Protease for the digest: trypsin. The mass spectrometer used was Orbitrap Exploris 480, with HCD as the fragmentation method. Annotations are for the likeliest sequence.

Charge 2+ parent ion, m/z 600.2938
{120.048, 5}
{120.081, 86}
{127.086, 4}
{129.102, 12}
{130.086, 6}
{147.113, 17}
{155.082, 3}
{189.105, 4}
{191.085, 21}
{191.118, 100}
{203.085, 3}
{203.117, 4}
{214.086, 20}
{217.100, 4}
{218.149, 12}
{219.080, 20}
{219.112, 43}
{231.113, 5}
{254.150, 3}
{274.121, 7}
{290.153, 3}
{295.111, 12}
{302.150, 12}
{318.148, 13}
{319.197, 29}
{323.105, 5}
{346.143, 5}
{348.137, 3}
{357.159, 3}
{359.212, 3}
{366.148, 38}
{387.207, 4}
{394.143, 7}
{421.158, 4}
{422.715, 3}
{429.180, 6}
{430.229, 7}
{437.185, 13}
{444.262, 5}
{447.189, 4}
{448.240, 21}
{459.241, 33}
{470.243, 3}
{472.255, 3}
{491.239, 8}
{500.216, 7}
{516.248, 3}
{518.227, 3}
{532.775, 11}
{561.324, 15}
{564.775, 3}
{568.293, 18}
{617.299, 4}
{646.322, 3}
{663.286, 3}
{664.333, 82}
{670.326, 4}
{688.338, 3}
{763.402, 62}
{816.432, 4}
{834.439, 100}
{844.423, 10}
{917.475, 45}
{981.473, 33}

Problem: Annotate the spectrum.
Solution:
120.081 imm. F
129.102 y1-H2O
130.086 y1-NH3
147.113 y1
189.105 int. CI-CO
191.085 int. M(ox)A-CO
191.118 a2
203.085 int. VC
217.100 int. CI
218.149 y2
219.080 int. M(ox)A
219.112 b2
274.121 int. AVC
295.111 int. FM(ox)
302.150 b3-CH4SO
318.148 int. M(ox)AV
319.197 y3
346.143 int. CIE
348.137 b3-H2O
366.148 b3
387.207 int. AVCI
421.158 int. M(ox)AVC
430.229 y4-H2O
437.185 b4
447.189 int. CIET
448.240 y4
459.241 y9-CH4SO++
472.255 b5-CH4SO
491.239 y9++
532.775 y10-CH4SO++
561.324 y5
564.775 y10++
568.293 p-CH4SO++
646.322 y6-H2O
664.333 y6
763.402 y7
816.432 y8-H2O
834.439 y8
917.475 y9-CH4SO
981.473 y9

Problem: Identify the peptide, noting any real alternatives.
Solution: AFM(ox)AVCIETAK - 0.99

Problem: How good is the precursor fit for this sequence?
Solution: Calculated m/z: 600.2936; error: +0.4 ppm.

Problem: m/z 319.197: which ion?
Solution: Peak at m/z 319.197, assigned y3: the last 3 residues (TAK), charge 1+.